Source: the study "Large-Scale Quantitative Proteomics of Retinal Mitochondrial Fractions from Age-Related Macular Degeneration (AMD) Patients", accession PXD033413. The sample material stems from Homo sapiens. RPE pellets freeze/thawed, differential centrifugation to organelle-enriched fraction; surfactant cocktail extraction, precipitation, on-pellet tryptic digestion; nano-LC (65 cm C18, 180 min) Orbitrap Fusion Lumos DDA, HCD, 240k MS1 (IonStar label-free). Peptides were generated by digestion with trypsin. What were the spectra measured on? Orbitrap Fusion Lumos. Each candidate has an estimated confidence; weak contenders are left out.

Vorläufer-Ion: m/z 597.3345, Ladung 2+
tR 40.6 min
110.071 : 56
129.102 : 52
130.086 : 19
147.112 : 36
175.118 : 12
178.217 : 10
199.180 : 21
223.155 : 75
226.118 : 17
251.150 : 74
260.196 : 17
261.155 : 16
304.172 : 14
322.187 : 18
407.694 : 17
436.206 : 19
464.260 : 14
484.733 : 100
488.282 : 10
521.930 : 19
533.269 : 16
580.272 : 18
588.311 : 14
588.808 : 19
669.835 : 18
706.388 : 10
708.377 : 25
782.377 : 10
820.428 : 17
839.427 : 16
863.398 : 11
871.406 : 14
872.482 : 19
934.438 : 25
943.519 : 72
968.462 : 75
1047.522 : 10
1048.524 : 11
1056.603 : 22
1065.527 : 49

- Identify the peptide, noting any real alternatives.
  HLAAALENLNK
Reliability: confident, 99%
Not ruled out: none found

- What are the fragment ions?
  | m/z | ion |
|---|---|
| 110.07 | imm(H) |
| 129.10 | y1-18 |
| 130.09 | y1-17 |
| 147.11 | y1 |
| 223.16 | a2 |
| 251.15 | b2 |
| 261.16 | y2 |
| 304.17 | b3-18 |
| 322.19 | b3 |
| 464.26 | b5 |
| 488.28 | y4 |
| 706.39 | b7 |
| 820.43 | b8 |
| 872.48 | y8 |
| 943.52 | y9 |
| 1056.60 | y10 |
Probably mixed in: KPEMFETAIK, 2+, precursor 597.31. Ions: y2 260.20, y7 839.43, b7 863.40, b8 934.44, b9 1047.52, y9 1065.53